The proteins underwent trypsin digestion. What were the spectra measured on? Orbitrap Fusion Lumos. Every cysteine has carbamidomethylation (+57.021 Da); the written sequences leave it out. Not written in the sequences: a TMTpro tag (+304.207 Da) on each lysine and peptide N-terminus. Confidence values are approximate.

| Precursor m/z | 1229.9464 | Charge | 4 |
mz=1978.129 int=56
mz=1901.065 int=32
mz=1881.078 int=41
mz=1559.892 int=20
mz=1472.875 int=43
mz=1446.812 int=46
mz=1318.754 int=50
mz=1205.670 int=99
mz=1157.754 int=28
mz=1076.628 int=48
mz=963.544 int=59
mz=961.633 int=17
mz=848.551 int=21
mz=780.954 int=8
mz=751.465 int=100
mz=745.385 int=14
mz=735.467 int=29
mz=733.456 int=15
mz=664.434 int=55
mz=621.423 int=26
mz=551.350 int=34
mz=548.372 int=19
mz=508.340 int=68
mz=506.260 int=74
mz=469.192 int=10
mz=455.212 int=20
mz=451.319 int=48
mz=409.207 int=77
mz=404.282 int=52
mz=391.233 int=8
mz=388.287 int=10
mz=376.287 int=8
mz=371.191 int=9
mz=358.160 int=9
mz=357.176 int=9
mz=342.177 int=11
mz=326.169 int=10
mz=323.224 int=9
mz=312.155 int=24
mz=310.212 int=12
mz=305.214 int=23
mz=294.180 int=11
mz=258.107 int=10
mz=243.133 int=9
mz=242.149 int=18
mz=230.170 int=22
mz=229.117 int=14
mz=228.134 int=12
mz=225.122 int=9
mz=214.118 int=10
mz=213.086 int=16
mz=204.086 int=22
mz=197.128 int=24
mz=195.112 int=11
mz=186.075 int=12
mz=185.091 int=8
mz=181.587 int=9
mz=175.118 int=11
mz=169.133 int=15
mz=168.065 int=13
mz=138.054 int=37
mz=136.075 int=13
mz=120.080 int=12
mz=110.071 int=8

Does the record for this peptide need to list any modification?
None to report.

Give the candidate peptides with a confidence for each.
* VFLSPDLELQLQNVVQELDLEIVPPPVDPSMPVILNIGK, probability 99%

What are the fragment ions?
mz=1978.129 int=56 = y16
mz=1901.065 int=32 = b14
mz=1881.078 int=41 = y15
mz=1559.892 int=20 = b11
mz=1472.875 int=43 = y11
mz=1446.812 int=46 = b10
mz=1318.754 int=50 = b9
mz=1205.670 int=99 = b8
mz=1157.754 int=28 = y8
mz=1076.628 int=48 = b7
mz=963.544 int=59 = b6
mz=961.633 int=17 = y6
mz=848.551 int=21 = y5
mz=780.954 int=8 = none
mz=751.465 int=100 = b4
mz=745.385 int=14 = none
mz=735.467 int=29 = y4
mz=733.456 int=15 = b4-H2O
mz=664.434 int=55 = b3
mz=621.423 int=26 = y3
mz=551.350 int=34 = b2
mz=548.372 int=19 = none
mz=508.340 int=68 = y2
mz=506.260 int=74 = internal-PPPVD
mz=469.192 int=10 = none
mz=455.212 int=20 = internal-PDLE
mz=451.319 int=48 = y1
mz=409.207 int=77 = internal-PPVD
mz=404.282 int=52 = b1
mz=391.233 int=8 = internal-VPPP
mz=388.287 int=10 = none
mz=376.287 int=8 = a1
mz=371.191 int=9 = internal-ELQ
mz=358.160 int=9 = internal-DLE
mz=357.176 int=9 = internal-VQE
mz=342.177 int=11 = internal-QNV
mz=326.169 int=10 = internal-PDL
mz=323.224 int=9 = none
mz=312.155 int=24 = internal-PVD
mz=310.212 int=12 = internal-IVP
mz=305.214 int=23 = cleaved tag
mz=294.180 int=11 = internal-VPP
mz=258.107 int=10 = internal-QE
mz=243.133 int=9 = internal-LE
mz=242.149 int=18 = internal-LQ
mz=230.170 int=22 = none
mz=229.117 int=14 = internal-DL
mz=228.134 int=12 = internal-VQ
mz=225.122 int=9 = internal-LE-H2O
mz=214.118 int=10 = internal-NV
mz=213.086 int=16 = internal-PD
mz=204.086 int=22 = none
mz=197.128 int=24 = internal-VP
mz=195.112 int=11 = internal-PP
mz=186.075 int=12 = none
mz=185.091 int=8 = internal-SP
mz=181.587 int=9 = none
mz=175.118 int=11 = none
mz=169.133 int=15 = internal-VP-CO
mz=168.065 int=13 = none
mz=138.054 int=37 = none
mz=136.075 int=13 = none
mz=120.080 int=12 = imm. F
mz=110.071 int=8 = none